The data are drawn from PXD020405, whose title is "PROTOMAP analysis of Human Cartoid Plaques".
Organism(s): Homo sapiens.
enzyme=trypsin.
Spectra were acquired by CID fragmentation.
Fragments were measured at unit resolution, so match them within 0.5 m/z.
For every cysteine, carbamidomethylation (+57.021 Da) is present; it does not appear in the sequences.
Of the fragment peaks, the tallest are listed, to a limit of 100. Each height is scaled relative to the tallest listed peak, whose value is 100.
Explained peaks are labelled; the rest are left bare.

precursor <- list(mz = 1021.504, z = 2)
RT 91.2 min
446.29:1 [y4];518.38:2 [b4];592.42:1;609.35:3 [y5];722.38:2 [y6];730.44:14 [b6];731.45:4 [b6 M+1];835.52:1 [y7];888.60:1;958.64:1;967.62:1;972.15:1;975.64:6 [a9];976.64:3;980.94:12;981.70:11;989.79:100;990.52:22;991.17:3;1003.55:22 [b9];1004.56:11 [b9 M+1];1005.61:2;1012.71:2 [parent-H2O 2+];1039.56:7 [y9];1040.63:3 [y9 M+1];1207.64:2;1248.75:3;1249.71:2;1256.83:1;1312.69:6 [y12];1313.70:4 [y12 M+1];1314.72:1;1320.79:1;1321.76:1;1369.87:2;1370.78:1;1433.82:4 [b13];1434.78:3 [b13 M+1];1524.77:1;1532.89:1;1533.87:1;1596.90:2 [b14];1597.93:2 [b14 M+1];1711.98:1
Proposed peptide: ITFRPDSADGM(ox)LLYNGQK
Estimated probability: 0.90
Bond coverage: 7 of 17
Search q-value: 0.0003
Protein: Basement membrane-specific heparan sulfate proteoglycan core protein (HSPG2, P98160)